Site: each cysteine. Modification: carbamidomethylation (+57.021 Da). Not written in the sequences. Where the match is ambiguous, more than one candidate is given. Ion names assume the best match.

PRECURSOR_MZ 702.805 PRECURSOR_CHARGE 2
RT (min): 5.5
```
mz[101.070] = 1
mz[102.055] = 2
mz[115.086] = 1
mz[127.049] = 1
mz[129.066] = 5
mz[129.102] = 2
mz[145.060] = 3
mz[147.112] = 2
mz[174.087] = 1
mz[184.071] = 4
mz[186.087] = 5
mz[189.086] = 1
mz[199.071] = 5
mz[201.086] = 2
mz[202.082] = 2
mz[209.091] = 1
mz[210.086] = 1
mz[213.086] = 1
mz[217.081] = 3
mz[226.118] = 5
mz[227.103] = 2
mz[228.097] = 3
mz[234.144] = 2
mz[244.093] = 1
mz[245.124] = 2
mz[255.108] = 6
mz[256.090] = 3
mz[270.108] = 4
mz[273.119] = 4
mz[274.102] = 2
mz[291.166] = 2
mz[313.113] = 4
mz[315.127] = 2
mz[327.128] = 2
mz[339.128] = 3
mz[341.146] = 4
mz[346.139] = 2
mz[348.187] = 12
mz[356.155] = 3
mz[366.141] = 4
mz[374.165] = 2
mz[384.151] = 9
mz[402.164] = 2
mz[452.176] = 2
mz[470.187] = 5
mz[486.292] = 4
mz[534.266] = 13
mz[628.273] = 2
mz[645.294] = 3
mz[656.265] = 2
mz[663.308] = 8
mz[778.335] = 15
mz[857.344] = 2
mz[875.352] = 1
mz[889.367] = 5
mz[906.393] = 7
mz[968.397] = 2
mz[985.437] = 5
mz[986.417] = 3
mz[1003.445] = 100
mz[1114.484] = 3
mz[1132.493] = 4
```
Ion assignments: 147.11 [y1] | 234.14 [y2] | 291.17 [y3] | 348.19 [y4] | 534.27 [y5] | 663.31 [y6] | 778.34 [y7] | 906.39 [y8] | 1003.45 [y9] | 1132.49 [y10] | 129.07 [b2] | 186.09 [b3] | 273.12 [b4] | 402.16 [b5] | 129.10 [y1-18] | 645.29 [y6-18] | 889.37 [y8-17] | 985.44 [y9-18] | 986.42 [y9-17] | 1114.48 [y10-18] | 255.11 [b4-18] | 384.15 [b5-18] | 101.07 [a2] | 245.12 [a4] | 374.17 [a5] | 127.05 [internal GS-18] | 145.06 [internal GS] | 184.07 [internal GGS-18] | 189.09 [internal SE-28] | 199.07 [internal SE-18] | 202.08 [internal GGS] | 209.09 [internal EP-18] | 217.08 [internal SE] | 226.12 [internal PQ] | 227.10 [internal EP] | 244.09 [internal QD] | 256.09 [internal GSE-18] | 274.10 [internal GSE] | 341.15 [internal PQD] | 470.19 [internal EPQD] | 656.27 [internal PQDEW] | 102.06 [imm. E]
Ranking:
  AGGSEPQDEWGGSK: firm, 99%
Modified residues: none
Calculated monoisotopic mass: 1403.5953 Da
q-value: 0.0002
Precursor neutral mass: 1403.595 Da

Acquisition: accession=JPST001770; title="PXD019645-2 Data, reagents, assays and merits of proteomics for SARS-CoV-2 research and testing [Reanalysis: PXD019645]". Proteins were digested with trypsin. Instrument used: Orbitrap Fusion Lumos.